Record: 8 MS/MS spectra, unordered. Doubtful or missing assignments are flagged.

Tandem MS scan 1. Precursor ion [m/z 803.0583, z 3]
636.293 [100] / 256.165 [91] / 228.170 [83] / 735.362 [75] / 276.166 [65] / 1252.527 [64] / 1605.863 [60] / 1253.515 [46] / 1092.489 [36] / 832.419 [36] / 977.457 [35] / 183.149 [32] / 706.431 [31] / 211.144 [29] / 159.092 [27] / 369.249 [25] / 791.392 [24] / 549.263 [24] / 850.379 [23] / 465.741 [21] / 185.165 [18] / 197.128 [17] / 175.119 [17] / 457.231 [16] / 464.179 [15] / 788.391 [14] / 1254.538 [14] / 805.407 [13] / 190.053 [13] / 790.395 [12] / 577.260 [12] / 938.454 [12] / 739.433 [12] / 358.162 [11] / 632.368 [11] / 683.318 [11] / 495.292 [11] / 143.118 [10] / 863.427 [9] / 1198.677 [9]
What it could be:
#1 [Carbamidomethyl]-VVISGFGDPLIC[Carbamidomethyl]DNQVSTGDTR (0.70)
Ion assignments:
636.293 [100] "y6" / 256.165 [91] "b2" / 228.170 [83] "a2" / 735.362 [75] "y7" / 276.166 [65] "y2" / 1252.527 [64] "y11" / 1605.863 [60] "unknown" / 1253.515 [46] "unknown" / 1092.489 [36] "y10" / 832.419 [36] "b8" / 977.457 [35] "y9" / 183.149 [32] "internal PL-CO" / 706.431 [31] "unknown" / 211.144 [29] "internal PL" / 159.092 [27] "unknown" / 369.249 [25] "b3" / 791.392 [24] "unknown" / 549.263 [24] "y5" / 850.379 [23] "unknown" / 465.741 [21] "unknown" / 185.165 [18] "unknown" / 197.128 [17] "unknown" / 175.119 [17] "y1" / 457.231 [16] "unknown" / 464.179 [15] "unknown" / 788.391 [14] "unknown" / 1254.538 [14] "unknown" / 805.407 [13] "unknown" / 190.053 [13] "unknown" / 790.395 [12] "unknown" / 577.260 [12] "unknown" / 938.454 [12] "unknown" / 739.433 [12] "unknown" / 358.162 [11] "unknown" / 632.368 [11] "unknown" / 683.318 [11] "unknown" / 495.292 [11] "b5-H2O" / 143.118 [10] "unknown" / 863.427 [9] "y8" / 1198.677 [9] "unknown"

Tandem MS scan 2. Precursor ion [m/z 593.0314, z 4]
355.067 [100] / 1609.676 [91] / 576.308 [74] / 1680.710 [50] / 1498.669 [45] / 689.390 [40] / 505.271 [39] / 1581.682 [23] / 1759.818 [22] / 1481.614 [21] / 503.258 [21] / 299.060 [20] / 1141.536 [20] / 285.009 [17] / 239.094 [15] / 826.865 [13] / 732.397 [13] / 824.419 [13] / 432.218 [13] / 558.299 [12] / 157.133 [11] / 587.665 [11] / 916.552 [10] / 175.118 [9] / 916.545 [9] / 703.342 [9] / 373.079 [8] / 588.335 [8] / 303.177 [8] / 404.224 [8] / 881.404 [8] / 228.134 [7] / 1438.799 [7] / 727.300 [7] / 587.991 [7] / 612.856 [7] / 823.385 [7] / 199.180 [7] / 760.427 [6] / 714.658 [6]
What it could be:
#1 VQEQLSSLWEENQALATQTR, carrying a calcium ion in place of two protons (+37.947 Da) at an undetermined site (0.40)
Ion assignments:
355.067 [100] "unknown" / 1609.676 [91] "b13" / 576.308 [74] "y5" / 1680.710 [50] "b14" / 1498.669 [45] "unknown" / 689.390 [40] "y6" / 505.271 [39] "y4" / 1581.682 [23] "a13" / 1759.818 [22] "unknown" / 1481.614 [21] "b12" / 503.258 [21] "unknown" / 299.060 [20] "unknown" / 1141.536 [20] "unknown" / 285.009 [17] "unknown" / 239.094 [15] "unknown" / 826.865 [13] "unknown" / 732.397 [13] "unknown" / 824.419 [13] "unknown" / 432.218 [13] "unknown" / 558.299 [12] "y5-H2O" / 157.133 [11] "unknown" / 587.665 [11] "unknown" / 916.552 [10] "unknown" / 175.118 [9] "y1" / 916.545 [9] "unknown" / 703.342 [9] "unknown" / 373.079 [8] "unknown" / 588.335 [8] "unknown" / 303.177 [8] "unknown" / 404.224 [8] "y3" / 881.404 [8] "unknown" / 228.134 [7] "b2" / 1438.799 [7] "unknown" / 727.300 [7] "unknown" / 587.991 [7] "unknown" / 612.856 [7] "unknown" / 823.385 [7] "unknown" / 199.180 [7] "unknown" / 760.427 [6] "y7" / 714.658 [6] "unknown"

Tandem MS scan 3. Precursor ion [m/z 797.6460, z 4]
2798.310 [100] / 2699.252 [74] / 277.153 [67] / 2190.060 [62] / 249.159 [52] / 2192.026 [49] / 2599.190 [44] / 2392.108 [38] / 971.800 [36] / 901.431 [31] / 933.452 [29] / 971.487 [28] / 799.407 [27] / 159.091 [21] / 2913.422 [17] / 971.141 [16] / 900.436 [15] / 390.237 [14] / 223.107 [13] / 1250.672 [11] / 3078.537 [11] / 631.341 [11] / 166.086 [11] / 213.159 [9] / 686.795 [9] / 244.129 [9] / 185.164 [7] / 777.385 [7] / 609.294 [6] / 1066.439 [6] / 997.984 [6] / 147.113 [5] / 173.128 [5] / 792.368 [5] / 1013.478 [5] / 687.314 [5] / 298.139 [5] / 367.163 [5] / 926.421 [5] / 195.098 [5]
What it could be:
#1 YLIVVTDGHPLEGYK[Methyl]EPC[Carbamidomethyl]GGLEDAVNEAK (0.10)
#2 YLIVVTDGHPLEGYKEPC[Carbamidomethyl]GGLE[Methyl]DAVNEAK (0.10)
#3 YLIVVTDGHPLEGYKEPC[Carbamidomethyl]GGLED[Methyl]AVNEAK (0.05)
Localization is not certain.
Ion assignments, taking the likeliest candidate:
2798.310 [100] "y26" / 2699.252 [74] "y25" / 277.153 [67] "b2" / 2190.060 [62] "y20" / 249.159 [52] "a2" / 2192.026 [49] "unknown" / 2599.190 [44] "unknown" / 2392.108 [38] "unknown" / 971.800 [36] "unknown" / 901.431 [31] "unknown" / 933.452 [29] "y26(3+)" / 971.487 [28] "y9-NH3" / 799.407 [27] "unknown" / 159.091 [21] "unknown" / 2913.422 [17] "unknown" / 971.141 [16] "y27(3+)" / 900.436 [15] "y25(3+)" / 390.237 [14] "b3" / 223.107 [13] "unknown" / 1250.672 [11] "unknown" / 3078.537 [11] "unknown" / 631.341 [11] "y6" / 166.086 [11] "unknown" / 213.159 [9] "internal IV" / 686.795 [9] "unknown" / 244.129 [9] "unknown" / 185.164 [7] "internal IV-CO" / 777.385 [7] "unknown" / 609.294 [6] "unknown" / 1066.439 [6] "unknown" / 997.984 [6] "unknown" / 147.113 [5] "y1" / 173.128 [5] "unknown" / 792.368 [5] "unknown" / 1013.478 [5] "unknown" / 687.314 [5] "unknown" / 298.139 [5] "unknown" / 367.163 [5] "unknown" / 926.421 [5] "unknown" / 195.098 [5] "unknown"

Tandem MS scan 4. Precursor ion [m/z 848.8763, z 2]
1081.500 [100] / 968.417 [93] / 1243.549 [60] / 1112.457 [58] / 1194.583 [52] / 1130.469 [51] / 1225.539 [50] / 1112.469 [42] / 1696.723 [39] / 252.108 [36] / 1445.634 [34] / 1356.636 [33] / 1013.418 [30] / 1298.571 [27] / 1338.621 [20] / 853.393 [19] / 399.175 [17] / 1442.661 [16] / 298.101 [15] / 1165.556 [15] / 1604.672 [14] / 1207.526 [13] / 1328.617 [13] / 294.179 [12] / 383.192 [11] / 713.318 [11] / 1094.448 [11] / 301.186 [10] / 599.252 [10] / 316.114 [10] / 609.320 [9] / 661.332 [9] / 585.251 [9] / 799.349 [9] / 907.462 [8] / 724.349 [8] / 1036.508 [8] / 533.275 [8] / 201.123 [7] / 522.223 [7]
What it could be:
#1 GH[Carbamidomethyl]FWVGDELYC[Carbamidomethyl]EK (0.25)
#2 [Carbamidomethyl]-GHFWVGDELYC[Carbamidomethyl]EK (0.15)
Localization is not certain.
Ion assignments, taking the likeliest candidate:
1081.500 [100] "unknown" / 968.417 [93] "unknown" / 1243.549 [60] "b10-H2O" / 1112.457 [58] "unknown" / 1194.583 [52] "unknown" / 1130.469 [51] "unknown" / 1225.539 [50] "unknown" / 1112.469 [42] "unknown" / 1696.723 [39] "unknown" / 252.108 [36] "b2" / 1445.634 [34] "y11" / 1356.636 [33] "unknown" / 1013.418 [30] "y8" / 1298.571 [27] "y10" / 1338.621 [20] "unknown" / 853.393 [19] "unknown" / 399.175 [17] "b3" / 1442.661 [16] "unknown" / 298.101 [15] "unknown" / 1165.556 [15] "unknown" / 1604.672 [14] "unknown" / 1207.526 [13] "unknown" / 1328.617 [13] "unknown" / 294.179 [12] "unknown" / 383.192 [11] "unknown" / 713.318 [11] "unknown" / 1094.448 [11] "unknown" / 301.186 [10] "unknown" / 599.252 [10] "y4" / 316.114 [10] "unknown" / 609.320 [9] "unknown" / 661.332 [9] "unknown" / 585.251 [9] "b4" / 799.349 [9] "unknown" / 907.462 [8] "unknown" / 724.349 [8] "unknown" / 1036.508 [8] "unknown" / 533.275 [8] "unknown" / 201.123 [7] "unknown" / 522.223 [7] "unknown"

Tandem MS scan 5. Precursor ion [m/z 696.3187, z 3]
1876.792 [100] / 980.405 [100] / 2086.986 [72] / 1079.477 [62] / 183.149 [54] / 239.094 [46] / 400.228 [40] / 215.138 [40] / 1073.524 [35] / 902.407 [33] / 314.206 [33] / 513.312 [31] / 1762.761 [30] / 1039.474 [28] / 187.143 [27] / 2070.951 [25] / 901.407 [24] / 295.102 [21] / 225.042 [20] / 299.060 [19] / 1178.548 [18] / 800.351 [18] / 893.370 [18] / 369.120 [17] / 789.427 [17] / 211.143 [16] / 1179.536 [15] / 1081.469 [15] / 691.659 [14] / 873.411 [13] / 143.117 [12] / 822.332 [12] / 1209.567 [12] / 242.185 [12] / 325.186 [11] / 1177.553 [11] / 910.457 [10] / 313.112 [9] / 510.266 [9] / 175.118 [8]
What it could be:
#1 PINYC[Carbamidomethyl]ETGLHNC[Carbamidomethyl]DIPQR (0.99)
Mods: carbamidomethylation on C5 and carbamidomethylation on C12 | Precursor mass error: -0.8 ppm | Bond coverage: 9 of 16
Ion assignments:
1876.792 [100] "y15" / 980.405 [100] "unknown" / 2086.986 [72] "unknown" / 1079.477 [62] "unknown" / 183.149 [54] "a2" / 239.094 [46] "unknown" / 400.228 [40] "y3" / 215.138 [40] "unknown" / 1073.524 [35] "unknown" / 902.407 [33] "y7" / 314.206 [33] "unknown" / 513.312 [31] "y4" / 1762.761 [30] "y14" / 1039.474 [28] "y8" / 187.143 [27] "unknown" / 2070.951 [25] "unknown" / 901.407 [24] "unknown" / 295.102 [21] "unknown" / 225.042 [20] "unknown" / 299.060 [19] "unknown" / 1178.548 [18] "unknown" / 800.351 [18] "y13(2+)" / 893.370 [18] "unknown" / 369.120 [17] "unknown" / 789.427 [17] "unknown" / 211.143 [16] "b2" / 1179.536 [15] "unknown" / 1081.469 [15] "unknown" / 691.659 [14] "unknown" / 873.411 [13] "unknown" / 143.117 [12] "unknown" / 822.332 [12] "unknown" / 1209.567 [12] "y10" / 242.185 [12] "unknown" / 325.186 [11] "b3" / 1177.553 [11] "unknown" / 910.457 [10] "unknown" / 313.112 [9] "unknown" / 510.266 [9] "unknown" / 175.118 [8] "y1"

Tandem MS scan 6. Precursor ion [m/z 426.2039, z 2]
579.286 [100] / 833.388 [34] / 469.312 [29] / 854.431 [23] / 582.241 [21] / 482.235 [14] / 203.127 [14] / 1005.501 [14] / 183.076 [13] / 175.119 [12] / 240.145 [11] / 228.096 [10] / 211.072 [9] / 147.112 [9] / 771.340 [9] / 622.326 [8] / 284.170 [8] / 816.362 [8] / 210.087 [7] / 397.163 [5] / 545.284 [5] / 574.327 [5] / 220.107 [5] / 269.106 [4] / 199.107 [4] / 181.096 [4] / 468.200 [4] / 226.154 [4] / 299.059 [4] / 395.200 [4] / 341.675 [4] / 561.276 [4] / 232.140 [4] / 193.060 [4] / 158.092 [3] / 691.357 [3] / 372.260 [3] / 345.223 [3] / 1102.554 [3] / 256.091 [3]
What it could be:
#1 GQSPSYGR (0.99)
Mods: none | Precursor mass error: -0.1 ppm | Bond coverage: 5 of 7 | Peptide ends: one end was not made by the enzyme
Ion assignments:
579.286 [100] "y5" / 833.388 [34] "unknown" / 469.312 [29] "unknown" / 854.431 [23] "unknown" / 582.241 [21] "unknown" / 482.235 [14] "y4" / 203.127 [14] "unknown" / 1005.501 [14] "unknown" / 183.076 [13] "unknown" / 175.119 [12] "y1" / 240.145 [11] "unknown" / 228.096 [10] "unknown" / 211.072 [9] "unknown" / 147.112 [9] "unknown" / 771.340 [9] "unknown" / 622.326 [8] "unknown" / 284.170 [8] "unknown" / 816.362 [8] "unknown" / 210.087 [7] "unknown" / 397.163 [5] "unknown" / 545.284 [5] "unknown" / 574.327 [5] "unknown" / 220.107 [5] "unknown" / 269.106 [4] "unknown" / 199.107 [4] "unknown" / 181.096 [4] "unknown" / 468.200 [4] "unknown" / 226.154 [4] "unknown" / 299.059 [4] "unknown" / 395.200 [4] "y3" / 341.675 [4] "unknown" / 561.276 [4] "y5-H2O" / 232.140 [4] "y2" / 193.060 [4] "unknown" / 158.092 [3] "a2" / 691.357 [3] "unknown" / 372.260 [3] "unknown" / 345.223 [3] "unknown" / 1102.554 [3] "unknown" / 256.091 [3] "b3-NH3"

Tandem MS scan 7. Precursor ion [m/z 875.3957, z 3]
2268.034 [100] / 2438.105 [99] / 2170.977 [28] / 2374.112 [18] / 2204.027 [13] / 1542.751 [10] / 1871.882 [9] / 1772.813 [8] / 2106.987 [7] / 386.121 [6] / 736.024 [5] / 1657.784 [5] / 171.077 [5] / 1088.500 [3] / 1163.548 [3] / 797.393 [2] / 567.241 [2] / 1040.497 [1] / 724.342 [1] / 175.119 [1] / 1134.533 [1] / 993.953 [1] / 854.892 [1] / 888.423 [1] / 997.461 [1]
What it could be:
#1 GEP[Oxidation]GPP[Oxidation]ADVDDC[Carbamidomethyl]PRIP[Oxidation]GLP[Oxidation]GAP[Oxidation]GM[Oxidation]R (0.15)
#2 GEP[Oxidation]GP[Oxidation]PADVDDC[Carbamidomethyl]PRIP[Oxidation]GLP[Oxidation]GAP[Oxidation]GM[Oxidation]R (0.10)
#3 GEP[Oxidation]GPP[Oxidation]ADVDDC[Carbamidomethyl]P[Oxidation]RIP[Oxidation]GLP[Oxidation]GAP[Oxidation]GMR (0.05)
Localization is not certain.
Ion assignments, taking the likeliest candidate:
2268.034 [100] "y21" / 2438.105 [99] "y23" / 2170.977 [28] "y20" / 2374.112 [18] "y23-CH4SO" / 2204.027 [13] "y21-CH4SO" / 1542.751 [10] "y14" / 1871.882 [9] "y17" / 1772.813 [8] "y16" / 2106.987 [7] "y20-CH4SO" / 386.121 [6] "unknown" / 736.024 [5] "unknown" / 1657.784 [5] "y15" / 171.077 [5] "internal P[Oxidation]G" / 1088.500 [3] "unknown" / 1163.548 [3] "unknown" / 797.393 [2] "unknown" / 567.241 [2] "b6" / 1040.497 [1] "unknown" / 724.342 [1] "unknown" / 175.119 [1] "y1" / 1134.533 [1] "y21(2+)" / 993.953 [1] "y18(2+)" / 854.892 [1] "unknown" / 888.423 [1] "unknown" / 997.461 [1] "unknown"

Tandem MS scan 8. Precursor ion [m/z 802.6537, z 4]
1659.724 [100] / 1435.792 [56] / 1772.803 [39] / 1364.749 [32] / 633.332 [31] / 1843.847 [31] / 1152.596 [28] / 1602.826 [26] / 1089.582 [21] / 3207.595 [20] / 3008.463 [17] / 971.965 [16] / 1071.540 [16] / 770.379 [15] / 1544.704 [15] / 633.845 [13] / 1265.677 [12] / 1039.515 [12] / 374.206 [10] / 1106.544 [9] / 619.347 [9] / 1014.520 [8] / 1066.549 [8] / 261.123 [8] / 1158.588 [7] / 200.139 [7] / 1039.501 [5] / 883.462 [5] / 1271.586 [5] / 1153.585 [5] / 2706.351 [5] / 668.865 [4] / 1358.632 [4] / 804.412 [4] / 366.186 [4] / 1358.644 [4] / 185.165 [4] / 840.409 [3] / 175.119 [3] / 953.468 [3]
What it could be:
#1 AKDADLRPGDIIVAIN[Deamidated]GESAEGMLHAEAQSK (0.40)
Ion assignments:
1659.724 [100] "y16" / 1435.792 [56] "b14" / 1772.803 [39] "y17" / 1364.749 [32] "b13" / 633.332 [31] "unknown" / 1843.847 [31] "y18" / 1152.596 [28] "b11" / 1602.826 [26] "unknown" / 1089.582 [21] "unknown" / 3207.595 [20] "parent" / 3008.463 [17] "y29" / 971.965 [16] "y19(2+)" / 1071.540 [16] "y10" / 770.379 [15] "y7" / 1544.704 [15] "y15" / 633.845 [13] "unknown" / 1265.677 [12] "b12" / 1039.515 [12] "b10" / 374.206 [10] "unknown" / 1106.544 [9] "unknown" / 619.347 [9] "unknown" / 1014.520 [8] "y9" / 1066.549 [8] "unknown" / 261.123 [8] "unknown" / 1158.588 [7] "unknown" / 200.139 [7] "b2" / 1039.501 [5] "unknown" / 883.462 [5] "y8" / 1271.586 [5] "y12" / 1153.585 [5] "unknown" / 2706.351 [5] "unknown" / 668.865 [4] "unknown" / 1358.632 [4] "y13" / 804.412 [4] "unknown" / 366.186 [4] "unknown" / 1358.644 [4] "unknown" / 185.165 [4] "unknown" / 840.409 [3] "unknown" / 175.119 [3] "unknown" / 953.468 [3] "unknown"

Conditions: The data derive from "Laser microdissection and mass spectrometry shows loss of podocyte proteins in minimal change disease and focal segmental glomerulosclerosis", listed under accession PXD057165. Organism of origin: Homo sapiens. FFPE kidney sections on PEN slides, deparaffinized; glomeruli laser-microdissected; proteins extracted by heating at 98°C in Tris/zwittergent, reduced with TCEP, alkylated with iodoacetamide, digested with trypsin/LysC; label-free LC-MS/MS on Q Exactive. The protease used was trypsin. Analysis was carried out on Q Exactive.